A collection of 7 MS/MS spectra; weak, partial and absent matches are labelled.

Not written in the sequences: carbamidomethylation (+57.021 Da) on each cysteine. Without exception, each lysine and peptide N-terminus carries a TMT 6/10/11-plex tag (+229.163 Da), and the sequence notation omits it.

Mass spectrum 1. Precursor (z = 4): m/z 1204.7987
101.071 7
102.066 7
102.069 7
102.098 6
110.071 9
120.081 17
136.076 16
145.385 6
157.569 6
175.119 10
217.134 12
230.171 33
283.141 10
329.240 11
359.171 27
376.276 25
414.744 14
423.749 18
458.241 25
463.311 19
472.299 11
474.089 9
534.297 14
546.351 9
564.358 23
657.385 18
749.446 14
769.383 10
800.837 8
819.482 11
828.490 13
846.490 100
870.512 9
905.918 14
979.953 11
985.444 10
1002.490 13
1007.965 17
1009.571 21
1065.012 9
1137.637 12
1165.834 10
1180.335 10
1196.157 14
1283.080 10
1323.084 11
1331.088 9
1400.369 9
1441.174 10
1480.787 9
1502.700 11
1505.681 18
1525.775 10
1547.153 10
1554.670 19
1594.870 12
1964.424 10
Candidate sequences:
1. VRSS[+79.9663]DMDQQEDMLSGMENSNVSENDIPFNVQYPGQTSK via the M+1 peak | 0.40
2. VRS[+79.9663]SDMDQQEDMLSGMENSNVSENDIPFNVQYPGQTSK via the M+1 peak | 0.30
3. VRS[+79.9663]SDMDQQEDMLSGMENSNVSEN[+0.9840]DIPFNVQYPGQTSK | 0.05
Annotation for the first candidate:
- y1, 376.276
- y2, 463.311
- y3, 564.358
- y5, 749.446
- y6, 846.490
- y6++, 423.749
- y7, 1009.571
- y8, 1137.637
- y12, 1594.870
- b1, 329.240
- b6, 985.444
- b11++, 800.837
- y3-H2O, 546.351
- y6-H2O, 828.490
- y6-H2O++, 414.744
- y11-NH3, 1480.787
- b7-H3PO4, 1002.490
- b11-H3PO4, 1502.700
- b21-H3PO4++, 1283.080
- internal PGQ, 283.141
- internal PFN, 359.171
- internal PFNV, 458.241
- Imm-Q, 101.071
- Imm-F, 120.081
- Imm-Y, 136.076
- cleaved tag, 230.171

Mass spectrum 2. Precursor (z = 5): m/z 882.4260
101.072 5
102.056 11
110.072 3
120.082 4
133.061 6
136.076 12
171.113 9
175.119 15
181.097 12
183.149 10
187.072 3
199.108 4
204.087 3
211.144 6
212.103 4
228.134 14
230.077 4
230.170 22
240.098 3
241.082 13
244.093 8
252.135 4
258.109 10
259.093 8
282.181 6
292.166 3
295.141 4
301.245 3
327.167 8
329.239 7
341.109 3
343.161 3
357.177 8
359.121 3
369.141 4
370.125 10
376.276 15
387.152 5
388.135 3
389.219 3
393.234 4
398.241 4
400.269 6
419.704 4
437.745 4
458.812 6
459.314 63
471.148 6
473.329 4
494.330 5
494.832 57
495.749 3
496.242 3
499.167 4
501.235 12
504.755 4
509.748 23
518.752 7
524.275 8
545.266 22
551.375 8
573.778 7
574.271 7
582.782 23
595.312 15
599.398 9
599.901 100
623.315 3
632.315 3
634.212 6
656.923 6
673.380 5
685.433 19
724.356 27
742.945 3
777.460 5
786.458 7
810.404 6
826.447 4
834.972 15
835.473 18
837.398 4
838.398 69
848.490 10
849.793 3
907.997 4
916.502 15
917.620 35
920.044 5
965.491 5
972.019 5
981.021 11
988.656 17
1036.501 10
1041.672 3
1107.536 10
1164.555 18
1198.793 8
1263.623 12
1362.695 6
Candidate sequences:
1. YMAENPTAGVVQEEEEDNLEYDS[+79.9663]DGNPIAPSKK via the M+1 peak | 0.99
Annotation:
- y1, 376.276
- y4, 917.620
- y4++, 459.314
- y5, 988.656
- y5++, 494.832
- y6++, 551.375
- y7, 1198.793
- y7++, 599.901
- y7+++, 400.269
- y8++, 656.923
- y9++, 685.433
- y10++, 742.945
- y11++, 826.447
- y13++, 965.491
- b1, 393.234
- b2, 524.275
- b3, 595.312
- b4, 724.356
- b5, 838.398
- b7, 1036.501
- b8, 1107.536
- b9, 1164.555
- b10, 1263.623
- b11, 1362.695
- y11-H3PO4++, 777.460
- y12-H3PO4++, 834.972
- y13-H3PO4++, 916.502
- y14-H3PO4++, 981.021
- a5, 810.404
- internal PT-CO, 171.113
- internal PT-H2O, 181.097
- internal PI-CO, 183.149
- internal PT, 199.108
- internal PI, 211.144
- internal NP, 212.103
- internal VQ, 228.134
- internal DN, 230.077
- internal QE-H2O, 240.098
- internal EE-H2O, 241.082
- internal EN, 244.093
- internal QE, 258.109
- internal EE, 259.093
- internal PIA, 282.181
- internal PTAG, 327.167
- internal EDN-H2O, 341.109
- internal DNL, 343.161
- internal VQE, 357.177
- internal EDN, 359.121
- internal QEE-H2O, 369.141
- internal EEE-H2O, 370.125
- internal QEE, 387.152
- internal EEE, 388.135
- Imm-Q, 101.072
- Imm-E, 102.056
- Imm-Y, 136.076
- cleaved tag, 230.170
- y12-H3PO4++ M+1, 835.473

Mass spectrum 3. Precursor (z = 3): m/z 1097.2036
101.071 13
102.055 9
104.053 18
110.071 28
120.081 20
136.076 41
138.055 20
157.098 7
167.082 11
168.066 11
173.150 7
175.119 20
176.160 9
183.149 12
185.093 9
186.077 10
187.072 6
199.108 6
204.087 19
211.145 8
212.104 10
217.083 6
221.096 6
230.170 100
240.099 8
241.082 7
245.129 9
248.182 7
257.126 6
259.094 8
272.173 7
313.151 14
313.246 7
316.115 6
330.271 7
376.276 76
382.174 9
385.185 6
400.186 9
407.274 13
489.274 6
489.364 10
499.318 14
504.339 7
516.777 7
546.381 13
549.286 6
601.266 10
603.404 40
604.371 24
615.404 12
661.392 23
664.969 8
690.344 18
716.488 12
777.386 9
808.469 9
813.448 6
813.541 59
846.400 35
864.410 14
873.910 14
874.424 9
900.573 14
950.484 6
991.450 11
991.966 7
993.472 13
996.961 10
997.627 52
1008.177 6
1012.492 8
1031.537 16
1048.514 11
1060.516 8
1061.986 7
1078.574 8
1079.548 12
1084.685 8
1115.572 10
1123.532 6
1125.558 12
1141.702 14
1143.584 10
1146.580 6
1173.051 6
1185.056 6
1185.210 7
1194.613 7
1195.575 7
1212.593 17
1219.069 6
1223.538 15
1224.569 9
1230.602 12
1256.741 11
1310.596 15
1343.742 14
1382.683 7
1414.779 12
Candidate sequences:
1. MQSNSSPSIS[+79.9663]PNTSFASDGSPSPLGGLK via the M+1 peak | 0.35
2. MQSNSSPS[+79.9663]ISPNTSFASDGSPSPLGGLK via the M+1 peak | 0.35
3. MQSNSS[+79.9663]PSISPNTSFASDGSPSPLGGLK via the M+1 peak | 0.15
Positional isomers that this scan does not fully resolve.
Annotation for the first candidate:
- y1, 376.276
- y2, 489.364
- y3, 546.381
- y4, 603.404
- y5, 716.488
- y6, 813.541
- y6++, 407.274
- y7, 900.573
- y8, 997.627
- y8++, 499.318
- y12, 1343.742
- y13, 1414.779
- b2, 489.274
- b4, 690.344
- b5, 777.386
- b6, 864.410
- b6-H2O, 846.400
- b10-H3PO4, 1230.602
- internal PNT, 313.151
- internal PNTS, 400.186
- Imm-Q, 101.071
- Imm-M, 104.053
- Imm-F, 120.081
- cleaved tag, 230.170

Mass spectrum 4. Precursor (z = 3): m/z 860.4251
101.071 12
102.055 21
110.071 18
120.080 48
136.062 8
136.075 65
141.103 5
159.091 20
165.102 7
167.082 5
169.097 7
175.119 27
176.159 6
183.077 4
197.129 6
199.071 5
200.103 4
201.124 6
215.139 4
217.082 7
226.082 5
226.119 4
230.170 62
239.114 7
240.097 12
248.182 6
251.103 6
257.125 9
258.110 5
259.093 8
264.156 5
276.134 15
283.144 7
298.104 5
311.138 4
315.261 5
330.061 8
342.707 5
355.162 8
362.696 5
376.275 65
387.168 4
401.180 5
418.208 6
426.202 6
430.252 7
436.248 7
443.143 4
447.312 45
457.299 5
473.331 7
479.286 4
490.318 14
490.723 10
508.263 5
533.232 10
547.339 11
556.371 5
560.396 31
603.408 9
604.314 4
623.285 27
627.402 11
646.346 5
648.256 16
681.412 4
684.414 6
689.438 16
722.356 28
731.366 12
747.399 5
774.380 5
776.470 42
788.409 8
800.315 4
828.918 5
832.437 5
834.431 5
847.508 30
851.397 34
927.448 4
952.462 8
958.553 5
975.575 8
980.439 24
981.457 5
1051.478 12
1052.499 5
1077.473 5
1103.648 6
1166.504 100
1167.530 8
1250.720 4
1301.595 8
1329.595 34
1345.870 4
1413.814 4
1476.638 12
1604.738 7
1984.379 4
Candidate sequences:
1. YDDVEEAN[+0.9840]YFQQASELAK | 0.90
Annotation:
- y1, 376.275
- y2, 447.312
- y3, 560.396
- y4, 689.438
- y5, 776.470
- y6, 847.508
- y7, 975.575
- b2, 508.263
- b3, 623.285
- b4, 722.356
- b5, 851.397
- b6, 980.439
- b7, 1051.478
- b8, 1166.504
- b10, 1476.638
- y7-H2O++, 479.286
- internal SE-H2O, 199.071
- internal QA, 200.103
- internal SE, 217.082
- internal QQ, 257.125
- internal EE, 259.093
- internal FQ, 276.134
- internal YF-CO, 283.144
- internal YF, 311.138
- Imm-Q, 101.071
- Imm-E, 102.055
- Imm-F, 120.080
- Imm-Y, 136.075
- cleaved tag, 230.170

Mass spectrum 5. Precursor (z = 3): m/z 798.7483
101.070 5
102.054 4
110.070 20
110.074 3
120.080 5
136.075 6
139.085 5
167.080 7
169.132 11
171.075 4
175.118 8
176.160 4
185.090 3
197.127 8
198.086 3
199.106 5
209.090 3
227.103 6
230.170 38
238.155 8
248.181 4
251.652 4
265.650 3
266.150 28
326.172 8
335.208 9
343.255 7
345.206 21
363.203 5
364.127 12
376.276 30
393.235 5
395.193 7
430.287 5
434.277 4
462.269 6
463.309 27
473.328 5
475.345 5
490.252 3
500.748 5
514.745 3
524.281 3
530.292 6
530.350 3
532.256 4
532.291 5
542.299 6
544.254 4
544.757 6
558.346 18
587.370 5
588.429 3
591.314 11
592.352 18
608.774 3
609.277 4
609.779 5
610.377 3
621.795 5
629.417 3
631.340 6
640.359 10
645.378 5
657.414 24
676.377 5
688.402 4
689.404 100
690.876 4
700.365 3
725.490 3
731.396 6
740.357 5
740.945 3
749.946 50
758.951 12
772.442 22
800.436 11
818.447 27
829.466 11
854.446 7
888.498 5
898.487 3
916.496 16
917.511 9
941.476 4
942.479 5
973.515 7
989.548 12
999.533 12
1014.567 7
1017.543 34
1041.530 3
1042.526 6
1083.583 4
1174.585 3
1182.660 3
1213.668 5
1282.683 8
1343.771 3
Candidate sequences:
1. LSQVN[+0.9840]GS[+79.9663]TPVSPVEPESK | 0.90
Annotation:
- y1, 376.276
- y2, 463.309
- y3, 592.352
- y4, 689.404
- y4++, 345.206
- y5, 818.447
- y6, 917.511
- y7, 1014.567
- b1, 343.255
- b2, 430.287
- b3, 558.346
- b4, 657.414
- b5, 772.442
- b6, 829.466
- y5-H2O, 800.436
- y8-H2O, 1083.583
- y8-H2O++, 542.299
- y9-H2O, 1182.660
- y10-H2O++, 640.359
- b7-H3PO4, 898.487
- b8-H3PO4, 999.533
- b11-H3PO4, 1282.683
- a3, 530.350
- a4, 629.417
- internal SP-H2O, 167.080
- internal PV-CO, 169.132
- internal SP, 185.090
- internal PV, 197.127
- internal TP, 199.106
- internal EP, 227.103
- internal PVE, 326.172
- Imm-Q, 101.070
- Imm-E, 102.054
- cleaved tag, 230.170

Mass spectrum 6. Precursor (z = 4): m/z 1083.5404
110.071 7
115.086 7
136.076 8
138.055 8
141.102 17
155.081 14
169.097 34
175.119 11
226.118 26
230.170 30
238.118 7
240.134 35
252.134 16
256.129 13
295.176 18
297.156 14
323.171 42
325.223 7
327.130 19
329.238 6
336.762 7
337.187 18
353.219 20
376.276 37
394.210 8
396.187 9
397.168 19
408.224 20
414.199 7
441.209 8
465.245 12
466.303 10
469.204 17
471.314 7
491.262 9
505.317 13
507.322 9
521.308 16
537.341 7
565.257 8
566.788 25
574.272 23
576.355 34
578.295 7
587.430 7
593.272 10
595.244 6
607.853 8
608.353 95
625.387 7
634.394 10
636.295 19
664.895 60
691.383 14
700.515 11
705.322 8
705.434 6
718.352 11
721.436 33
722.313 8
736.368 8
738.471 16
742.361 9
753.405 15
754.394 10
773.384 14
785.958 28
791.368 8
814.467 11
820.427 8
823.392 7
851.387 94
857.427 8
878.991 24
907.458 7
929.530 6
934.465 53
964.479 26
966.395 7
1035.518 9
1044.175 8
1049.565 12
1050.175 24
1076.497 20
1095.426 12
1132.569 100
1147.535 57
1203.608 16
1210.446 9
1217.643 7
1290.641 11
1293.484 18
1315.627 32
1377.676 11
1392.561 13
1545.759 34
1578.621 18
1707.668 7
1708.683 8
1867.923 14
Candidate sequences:
1. TSNQEVPFDVPELWFGDDRSSLSSSSPSAGDTVTEK via the M+1 peak | 0.55
2. MSRNPLADAYTVAVDLHEQCETTEANWHKEK | 0.10
Different peptides fit this precursor.
Annotation for the first candidate:
- y1, 376.276
- y2, 505.317
- y4, 705.434
- y4++, 353.219
- y8, 1049.565
- y3-NH3++, 295.176
- cleaved tag, 230.170

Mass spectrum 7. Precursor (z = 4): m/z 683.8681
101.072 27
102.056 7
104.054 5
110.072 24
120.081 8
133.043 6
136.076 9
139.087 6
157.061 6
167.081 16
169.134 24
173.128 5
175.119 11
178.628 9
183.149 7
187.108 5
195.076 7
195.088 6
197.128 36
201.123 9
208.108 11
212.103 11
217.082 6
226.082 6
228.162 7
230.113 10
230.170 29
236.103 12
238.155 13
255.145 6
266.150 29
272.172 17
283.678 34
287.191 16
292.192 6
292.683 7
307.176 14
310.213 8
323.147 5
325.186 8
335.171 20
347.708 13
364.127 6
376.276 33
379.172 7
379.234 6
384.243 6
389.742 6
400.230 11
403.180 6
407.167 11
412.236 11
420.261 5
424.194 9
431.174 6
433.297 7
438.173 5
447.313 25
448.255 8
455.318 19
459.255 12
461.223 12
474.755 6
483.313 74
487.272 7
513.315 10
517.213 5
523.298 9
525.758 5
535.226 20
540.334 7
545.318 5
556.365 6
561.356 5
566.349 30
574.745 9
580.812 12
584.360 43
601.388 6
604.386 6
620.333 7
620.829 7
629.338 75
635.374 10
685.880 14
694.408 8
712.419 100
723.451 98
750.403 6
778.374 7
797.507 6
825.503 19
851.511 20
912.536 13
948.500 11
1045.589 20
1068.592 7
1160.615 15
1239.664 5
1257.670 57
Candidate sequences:
1. GPVTQLSS[+79.9663]SPVLPN[+0.9840]GHQPLLQPR | 0.90
Annotation:
- y1, 175.119
- y2, 272.172
- y3, 400.230
- y4, 513.315
- y6, 723.451
- y7, 851.511
- y9, 1045.589
- y9++, 523.298
- y10, 1160.615
- y10++, 580.812
- y11, 1257.670
- y11++, 629.338
- y12++, 685.880
- b1, 287.191
- b2, 384.243
- b3, 483.313
- b4, 584.360
- b5, 712.419
- b6, 825.503
- b7, 912.536
- y2-NH3, 255.145
- y11-NH3++, 620.829
- b4-H2O, 566.349
- b5-H2O, 694.408
- b9-H3PO4, 1068.592
- a3, 455.318
- a4, 556.365
- a6, 797.507
- internal PV-CO, 169.134
- internal VT-CO, 173.128
- internal GH, 195.088
- internal PV, 197.128
- internal VT, 201.123
- internal TQ-H2O, 212.103
- internal TQ, 230.113
- internal PVL, 310.213
- internal GHQ, 323.147
- internal PN[+0.9840]GH, 407.167
- internal N[+0.9840]GHQ, 438.173
- internal PN[+0.9840]GHQ, 535.226
- Imm-Q, 101.072
- Imm-H, 110.072
- cleaved tag, 230.170

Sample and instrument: In terms of species, the sample is from Rattus norvegicus. The digesting enzyme was trypsin. The mass spectrometer was LTQ Orbitrap Elite.